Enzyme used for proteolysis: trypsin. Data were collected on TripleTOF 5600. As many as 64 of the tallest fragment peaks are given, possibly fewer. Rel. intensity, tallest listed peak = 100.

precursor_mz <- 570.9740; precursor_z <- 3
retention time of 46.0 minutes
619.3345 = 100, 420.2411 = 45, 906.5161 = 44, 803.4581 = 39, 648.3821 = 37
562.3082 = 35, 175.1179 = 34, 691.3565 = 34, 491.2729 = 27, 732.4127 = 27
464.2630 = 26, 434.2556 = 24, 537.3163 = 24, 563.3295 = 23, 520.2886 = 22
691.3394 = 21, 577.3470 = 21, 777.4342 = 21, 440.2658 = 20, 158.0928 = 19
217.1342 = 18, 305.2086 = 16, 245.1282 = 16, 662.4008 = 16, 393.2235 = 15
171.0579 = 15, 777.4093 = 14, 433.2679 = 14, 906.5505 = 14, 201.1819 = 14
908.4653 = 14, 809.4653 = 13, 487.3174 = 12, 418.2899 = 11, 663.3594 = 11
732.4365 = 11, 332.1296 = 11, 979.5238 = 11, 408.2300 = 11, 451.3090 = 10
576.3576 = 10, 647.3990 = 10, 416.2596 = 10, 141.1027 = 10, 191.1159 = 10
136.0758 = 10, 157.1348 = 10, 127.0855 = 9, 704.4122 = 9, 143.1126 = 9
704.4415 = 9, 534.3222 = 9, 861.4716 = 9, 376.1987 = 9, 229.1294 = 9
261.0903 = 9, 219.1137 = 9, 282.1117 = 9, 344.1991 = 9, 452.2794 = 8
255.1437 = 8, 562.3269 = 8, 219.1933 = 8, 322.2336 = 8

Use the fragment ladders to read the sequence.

The precursor ion at m/z 570.9740 carries charge 3+, so its neutral mass is 1709.900 Da.

Beginning at water plus a proton (19.018), read the y ions from the C-terminus:
y1 175.1179: +156.1001 = R
y3 393.2235: +218.1056 = maybe A + F; order not shown
y4 464.2630: +71.0395 = A
y5 577.3470: +113.0840 = L/I
y6 648.3821: +71.0351 = A
y7 777.4342: +129.0521 = E
y8 908.4653: +131.0311 = M
Gap between the last y ion and the whole peptide (MH+): 802.44 = a stretch that the mass alone does not identify

In the b series, reading runs from the N-terminus and begins at a proton (1.007):
b1 420.2411: +419.2338 = D with the terminal +304.21
b2 491.2729: +71.0318 = A
b3 562.3082: +71.0353 = A
b4 619.3345: +57.0263 = G
b5 732.4127: +113.0782 = L/I
b6 803.4581: +71.0454 = A

Result: (itraq8)-DAAGLAMEALA<218.1056>R, incomplete where a mass is shown. L = Leu or Ile.

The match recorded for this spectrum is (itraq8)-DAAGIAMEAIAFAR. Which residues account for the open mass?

Gap 218.1056 -> FA (218.106)
Total: 1709.908 Da calculated, 1709.900 Da from the precursor.

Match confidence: near certain
Identified fragments:
ion	m/z
y1-NH3	158.0928
y1	175.1179
internal AF-CO	191.1159
internal AF	219.1137
y2-NH3	229.1294
internal ME	261.0903
internal AME	332.1296
y3-NH3	376.1987
y3	393.2235
b1	420.2411
y4	464.2630
b2	491.2729
a3	534.3222
b3	562.3082
y5	577.3470
b4	619.3345
y6	648.3821
b5	732.4127
y7	777.4342
b6	803.4581
y8	908.4653